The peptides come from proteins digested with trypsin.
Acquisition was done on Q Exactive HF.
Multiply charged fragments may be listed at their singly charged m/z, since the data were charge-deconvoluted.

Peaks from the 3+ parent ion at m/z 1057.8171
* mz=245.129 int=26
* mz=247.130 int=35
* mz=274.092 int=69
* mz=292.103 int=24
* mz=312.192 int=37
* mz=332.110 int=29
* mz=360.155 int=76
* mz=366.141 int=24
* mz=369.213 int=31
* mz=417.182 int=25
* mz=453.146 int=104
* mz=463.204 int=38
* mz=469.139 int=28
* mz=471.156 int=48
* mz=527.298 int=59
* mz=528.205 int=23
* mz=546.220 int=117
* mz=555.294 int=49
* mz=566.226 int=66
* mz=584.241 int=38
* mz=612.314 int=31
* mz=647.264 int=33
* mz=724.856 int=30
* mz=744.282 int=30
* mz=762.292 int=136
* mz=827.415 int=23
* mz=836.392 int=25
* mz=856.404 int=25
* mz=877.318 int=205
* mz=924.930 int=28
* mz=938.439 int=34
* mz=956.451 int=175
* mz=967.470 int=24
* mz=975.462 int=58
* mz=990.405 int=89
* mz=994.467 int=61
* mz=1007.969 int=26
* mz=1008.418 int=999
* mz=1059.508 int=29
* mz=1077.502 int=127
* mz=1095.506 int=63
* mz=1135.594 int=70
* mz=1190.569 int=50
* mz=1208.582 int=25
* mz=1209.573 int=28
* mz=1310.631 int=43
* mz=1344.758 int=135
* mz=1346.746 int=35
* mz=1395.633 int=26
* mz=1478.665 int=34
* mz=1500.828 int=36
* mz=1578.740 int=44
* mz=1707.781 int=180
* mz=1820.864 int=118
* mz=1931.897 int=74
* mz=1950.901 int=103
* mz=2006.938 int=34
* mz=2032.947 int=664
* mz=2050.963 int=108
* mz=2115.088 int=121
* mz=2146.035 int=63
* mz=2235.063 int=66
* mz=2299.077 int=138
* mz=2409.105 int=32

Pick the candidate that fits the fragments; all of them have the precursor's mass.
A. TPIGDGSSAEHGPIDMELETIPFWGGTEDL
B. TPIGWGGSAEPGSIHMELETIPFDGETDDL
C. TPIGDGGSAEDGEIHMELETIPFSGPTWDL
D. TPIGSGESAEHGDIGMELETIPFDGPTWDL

B. Matched b and y ion counts: 3 for A, 15 for B, 3 for C and 4 for D.

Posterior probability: 99%
Fragment matches: 1008.418 is y9 | 2032.947 is b20-H2O | 1707.781 is b17 | 956.451 is b10 | 1820.864 is b18 | 546.220 is PFDGE internal | 2050.963 is b20 | 990.405 is y9-H2O | 360.155 is PFD internal | 1931.897 is b19-H2O | 2146.035 is b21-H2O | 527.298 is a5 | 975.462 is b19^2 | 555.294 is b5 | 1578.740 is b16 | 1310.631 is b14 | 463.204 is y4 | 312.192 is b3 | 247.130 is y2 | 938.439 is b10-H2O | 647.264 is PFDGET internal | 369.213 is b4 | 612.314 is b6 | 332.110 is TDD internal | 245.129 is PF internal | 827.415 is b9